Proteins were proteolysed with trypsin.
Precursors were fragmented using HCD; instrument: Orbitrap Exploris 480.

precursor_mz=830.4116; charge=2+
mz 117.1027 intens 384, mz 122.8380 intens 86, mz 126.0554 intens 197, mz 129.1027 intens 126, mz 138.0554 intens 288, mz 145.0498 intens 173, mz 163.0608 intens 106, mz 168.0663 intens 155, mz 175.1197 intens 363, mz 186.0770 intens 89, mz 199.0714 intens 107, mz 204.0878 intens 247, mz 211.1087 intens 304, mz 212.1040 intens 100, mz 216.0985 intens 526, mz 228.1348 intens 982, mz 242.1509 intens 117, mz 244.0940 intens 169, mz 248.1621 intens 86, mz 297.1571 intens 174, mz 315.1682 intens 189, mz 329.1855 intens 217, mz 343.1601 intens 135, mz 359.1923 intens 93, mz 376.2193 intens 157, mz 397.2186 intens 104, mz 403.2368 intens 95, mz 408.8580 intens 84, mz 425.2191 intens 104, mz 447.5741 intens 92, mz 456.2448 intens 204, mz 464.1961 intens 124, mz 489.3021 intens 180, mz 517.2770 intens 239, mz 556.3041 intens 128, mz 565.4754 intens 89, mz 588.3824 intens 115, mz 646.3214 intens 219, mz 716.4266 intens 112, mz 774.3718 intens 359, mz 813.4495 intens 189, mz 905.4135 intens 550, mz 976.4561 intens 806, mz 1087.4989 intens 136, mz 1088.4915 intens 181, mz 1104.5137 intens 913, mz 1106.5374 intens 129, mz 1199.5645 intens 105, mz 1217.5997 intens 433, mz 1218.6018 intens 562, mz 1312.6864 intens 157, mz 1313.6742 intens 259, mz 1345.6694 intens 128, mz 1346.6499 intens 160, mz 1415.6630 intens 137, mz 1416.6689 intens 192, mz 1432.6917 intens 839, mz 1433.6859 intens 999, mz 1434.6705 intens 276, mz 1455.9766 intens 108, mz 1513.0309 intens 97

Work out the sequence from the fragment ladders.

The neutral mass calculated from the precursor m/z 830.4116 and charge 2+ is 1658.809 Da.

y ladder as read from the C-terminus, with water plus a proton (19.018) as the base:
y1 175.1197: +156.1019 = R
y3 403.2368: +228.1171 = possibly D + L/I, or E + V (order not shown)
y4 517.2770: +114.0402 = N
y5 646.3214: +129.0444 = E
y6 774.3718: +128.0504 = Q
y7 905.4135: +131.0417 = M
y8 976.4561: +71.0426 = A
y9 1104.5137: +128.0576 = Q
y10 1217.5997: +113.0860 = L/I
y11 1345.6694: +128.0697 = Q
y12 1432.6917: +87.0223 = S
From the final y ion to the whole peptide (MH+): 227.12 = possibly A + R, or L/I + N, or Q + V (order not shown)

b ladder (N-terminus first), start = proton (1.007):
b2 228.1348: +227.1275 = possibly A + R, or L/I + N, or Q + V (order not shown)
b3 315.1682: +87.0334 = S
b5 556.3041: +241.1359 = possibly L/I + Q (order not shown)

These steps get as far as <gap 227.1275>SQLQAMQEN<gap 228.1171>R, leaving the gaps open. I and L are not distinguished.

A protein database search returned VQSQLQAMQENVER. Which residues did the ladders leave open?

- VQ: calculated 227.127, observed 227.1275
- VE: calculated 228.111, observed 228.1171
Whole peptide: calculated 1658.805 Da, measured 1658.809.

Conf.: confident
Annotated peaks: 175.12 [y1] | 211.11 [b2-NH3] | 216.10 [internal QS] | 228.13 [b2] | 242.15 [internal QL] | 244.09 [internal EN] | 297.16 [b3-H2O] | 315.17 [b3] | 329.19 [internal SQL] | 343.16 [internal ENV] | 403.24 [y3] | 425.22 [b4-H2O] | 517.28 [y4] | 556.30 [b5] | 646.32 [y5] | 774.37 [y6] | 905.41 [y7] | 976.46 [y8] | 1087.50 [y9-NH3] | 1104.51 [y9] | 1217.60 [y10] | 1218.60 [y10 M+1] | 1345.67 [y11] | 1415.66 [y12-NH3] | 1416.67 [y12-NH3 M+1] | 1432.69 [y12] | 1433.69 [y12 M+1]